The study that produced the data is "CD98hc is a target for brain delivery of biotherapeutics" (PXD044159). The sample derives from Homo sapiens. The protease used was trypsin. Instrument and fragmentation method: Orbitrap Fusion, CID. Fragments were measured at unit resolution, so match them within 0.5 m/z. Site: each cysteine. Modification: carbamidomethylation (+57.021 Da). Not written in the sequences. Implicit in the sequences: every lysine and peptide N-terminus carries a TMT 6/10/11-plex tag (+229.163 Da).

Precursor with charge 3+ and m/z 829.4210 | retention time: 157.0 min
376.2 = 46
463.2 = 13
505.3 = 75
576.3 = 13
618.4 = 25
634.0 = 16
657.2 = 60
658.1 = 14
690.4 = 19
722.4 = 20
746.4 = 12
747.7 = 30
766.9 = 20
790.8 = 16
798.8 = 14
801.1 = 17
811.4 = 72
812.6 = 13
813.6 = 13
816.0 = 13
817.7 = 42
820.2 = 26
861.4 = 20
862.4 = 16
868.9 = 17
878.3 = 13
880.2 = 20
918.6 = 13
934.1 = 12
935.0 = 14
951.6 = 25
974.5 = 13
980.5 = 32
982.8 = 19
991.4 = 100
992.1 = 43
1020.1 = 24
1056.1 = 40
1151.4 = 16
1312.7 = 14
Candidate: ESYISDNLDLDMDQLEK (confidence 0.99)
Elemental formula: C101[13C]8H174N22[15N]2O39S
Calculated mass: 2485.2300 Da
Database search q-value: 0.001
Protein: FERM domain-containing protein 6 (FRMD6, Q96NE9)
Organism: Homo sapiens
Measured neutral mass: 2485.241 Da
Peak labels: {"y1+": 376.2, "y2+": 505.3, "b8++": 576.3, "y3+": 618.4, "b9++": 634.0, "b10++": 690.4, "b4+": 722.4, "y4+": 746.4, "b11++": 747.7, "b12++": 813.6, "y5+": 861.4, "b14++": 935.0, "y6-H2O+": 974.5, "b15++": 991.4, "b16++": 1056.1, "b8+": 1151.4}